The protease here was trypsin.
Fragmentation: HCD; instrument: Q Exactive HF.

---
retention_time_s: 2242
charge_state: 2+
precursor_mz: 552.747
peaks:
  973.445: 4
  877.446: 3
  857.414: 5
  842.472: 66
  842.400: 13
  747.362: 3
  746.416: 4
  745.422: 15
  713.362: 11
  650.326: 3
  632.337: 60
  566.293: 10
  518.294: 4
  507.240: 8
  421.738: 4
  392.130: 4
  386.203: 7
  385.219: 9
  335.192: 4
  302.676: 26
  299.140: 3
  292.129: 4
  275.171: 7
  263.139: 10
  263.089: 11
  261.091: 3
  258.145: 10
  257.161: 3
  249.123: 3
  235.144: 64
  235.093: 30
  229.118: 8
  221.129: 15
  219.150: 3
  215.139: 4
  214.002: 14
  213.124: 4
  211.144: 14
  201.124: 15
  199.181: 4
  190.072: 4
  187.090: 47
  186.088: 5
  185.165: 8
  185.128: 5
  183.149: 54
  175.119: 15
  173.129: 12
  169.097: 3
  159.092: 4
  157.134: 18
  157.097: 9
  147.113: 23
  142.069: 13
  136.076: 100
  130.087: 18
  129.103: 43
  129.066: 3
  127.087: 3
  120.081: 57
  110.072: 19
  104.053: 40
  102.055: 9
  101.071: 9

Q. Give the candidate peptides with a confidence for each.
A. MMEFYQQK (prob. 0.99)

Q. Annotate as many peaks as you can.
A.
imm Q: 101.071
imm E: 102.055
imm M: 104.053
imm F: 120.081
y1-H2O: 129.103
y1-NH3: 130.087
imm Y: 136.076
y1: 147.113
a2: 235.093
y2-H2O: 257.161
y2-NH3: 258.145
b2: 263.089
y2: 275.171
y3-H2O: 385.219
y3-NH3: 386.203
b3: 392.130
y4: 566.293
y5: 713.362
y6: 842.400
y7: 973.445

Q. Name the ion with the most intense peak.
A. The peak at m/z 136.076 is imm Y: the immonium ion of tyrosine.

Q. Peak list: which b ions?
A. b2 and b3.